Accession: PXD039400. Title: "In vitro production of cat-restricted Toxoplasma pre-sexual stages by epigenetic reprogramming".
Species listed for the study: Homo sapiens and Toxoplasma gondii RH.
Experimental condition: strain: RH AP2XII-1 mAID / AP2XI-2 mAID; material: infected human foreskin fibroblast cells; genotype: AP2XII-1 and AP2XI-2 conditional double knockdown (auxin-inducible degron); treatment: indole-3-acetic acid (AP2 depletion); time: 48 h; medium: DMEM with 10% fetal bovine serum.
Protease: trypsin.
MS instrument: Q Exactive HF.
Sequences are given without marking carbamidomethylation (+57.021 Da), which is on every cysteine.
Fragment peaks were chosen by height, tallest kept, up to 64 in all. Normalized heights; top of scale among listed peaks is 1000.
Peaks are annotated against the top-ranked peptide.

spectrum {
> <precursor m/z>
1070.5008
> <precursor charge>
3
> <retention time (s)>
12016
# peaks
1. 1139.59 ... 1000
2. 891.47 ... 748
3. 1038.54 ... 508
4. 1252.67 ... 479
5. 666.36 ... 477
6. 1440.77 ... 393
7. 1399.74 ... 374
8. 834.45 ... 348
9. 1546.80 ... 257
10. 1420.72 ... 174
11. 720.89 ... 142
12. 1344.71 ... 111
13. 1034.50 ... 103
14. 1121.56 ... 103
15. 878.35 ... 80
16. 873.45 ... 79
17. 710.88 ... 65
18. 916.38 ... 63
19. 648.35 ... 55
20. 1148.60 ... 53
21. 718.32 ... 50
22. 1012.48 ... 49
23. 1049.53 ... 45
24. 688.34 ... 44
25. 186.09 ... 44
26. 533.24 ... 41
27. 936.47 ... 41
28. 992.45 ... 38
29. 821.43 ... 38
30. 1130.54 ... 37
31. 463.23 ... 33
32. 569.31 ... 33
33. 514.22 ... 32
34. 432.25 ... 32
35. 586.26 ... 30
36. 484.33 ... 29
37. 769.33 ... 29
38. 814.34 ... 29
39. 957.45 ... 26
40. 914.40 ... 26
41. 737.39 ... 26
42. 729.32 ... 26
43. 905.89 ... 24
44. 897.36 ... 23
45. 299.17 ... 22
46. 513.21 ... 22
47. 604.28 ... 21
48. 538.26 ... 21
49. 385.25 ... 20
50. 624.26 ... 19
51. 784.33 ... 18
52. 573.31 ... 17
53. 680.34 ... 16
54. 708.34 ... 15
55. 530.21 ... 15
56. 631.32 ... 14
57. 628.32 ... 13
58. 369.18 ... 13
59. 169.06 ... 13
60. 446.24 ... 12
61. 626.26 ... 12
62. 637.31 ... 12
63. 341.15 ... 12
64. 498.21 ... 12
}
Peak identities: 169.06 is b2-NH3, 186.09 is b2, 299.17 is b3, 369.18 is b4-NH3, 432.25 is y4, 446.24 is y9++, 463.23 is PHLD internal, 533.24 is b5, 569.31 is y5, 586.26 is b6-H2O, 604.28 is b6, 631.32 is PAPHLD internal, 648.35 is y6-H2O, 666.36 is y6, 718.32 is b7, 737.39 is y7, 834.45 is y8, 878.35 is b8, 891.47 is y9, 1038.54 is y10, 1139.59 is y11, 1252.67 is y12, 1399.74 is y13, 1546.80 is y14
Possible peptides:
#1 GQLSM(ox)ANCGPNTNSSQFFITFGPAPHLDGK: near certain, 99%
Mods: oxidation on M5 | Chemical formula: C139H209N39O45S2 | Precursor error: +3.1 ppm | Intensity explained: 70% | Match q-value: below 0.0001 | Precursor neutral mass: 3208.481 Da | Order not fixed by the main ion series: G1-Q2, S4-M5, G9-Q16, L27-K30